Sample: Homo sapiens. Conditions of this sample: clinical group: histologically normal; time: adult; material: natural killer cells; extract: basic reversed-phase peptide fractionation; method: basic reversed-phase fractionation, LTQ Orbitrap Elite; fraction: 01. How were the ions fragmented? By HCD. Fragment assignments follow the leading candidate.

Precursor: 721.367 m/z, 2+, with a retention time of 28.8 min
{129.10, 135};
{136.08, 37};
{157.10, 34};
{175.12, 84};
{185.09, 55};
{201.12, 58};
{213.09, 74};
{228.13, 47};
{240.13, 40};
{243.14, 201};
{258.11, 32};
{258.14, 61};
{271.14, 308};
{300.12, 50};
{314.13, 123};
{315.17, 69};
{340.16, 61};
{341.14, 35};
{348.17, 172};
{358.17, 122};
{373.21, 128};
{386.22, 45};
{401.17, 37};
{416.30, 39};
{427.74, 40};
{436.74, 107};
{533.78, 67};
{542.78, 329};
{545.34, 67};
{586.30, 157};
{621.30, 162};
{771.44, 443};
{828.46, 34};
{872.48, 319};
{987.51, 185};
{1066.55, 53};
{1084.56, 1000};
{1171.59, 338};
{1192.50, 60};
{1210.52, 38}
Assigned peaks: {"y1 +R": 175.12, "y3 +KI": 416.30, "y4 +E": 545.34, "y6 +PE": 771.44, "y6^2+": 386.22, "y7 +T": 872.48, "y7^2+": 436.74, "y8 +D": 987.51, "y9 +P": 1084.56, "y9^2+": 542.78, "y10 +S": 1171.59, "y10^2+": 586.30, "b3 +(+43.01)-GGL": 271.14, "b4 +S": 358.17, "y7-H2O^2+": 427.74, "y9-H2O": 1066.55, "y9-H2O^2+": 533.78, "b4-H2O": 340.16, "a3": 243.14, "int. SP-CO": 157.10, "int. SP": 185.09, "int. LS": 201.12, "int. PD": 213.09, "int. EK-H2O": 240.13, "int. EK": 258.14, "int. SPD": 300.12, "int. PDT": 314.13, "int. SPDT": 401.17}
Putative peptide: (+43.01)-GGLSPDTPEEKIR
Estimated probability: 99%
Bonds covered: 8 of 12
Order taken from the database: G1-L3, P8-E9, K11-I12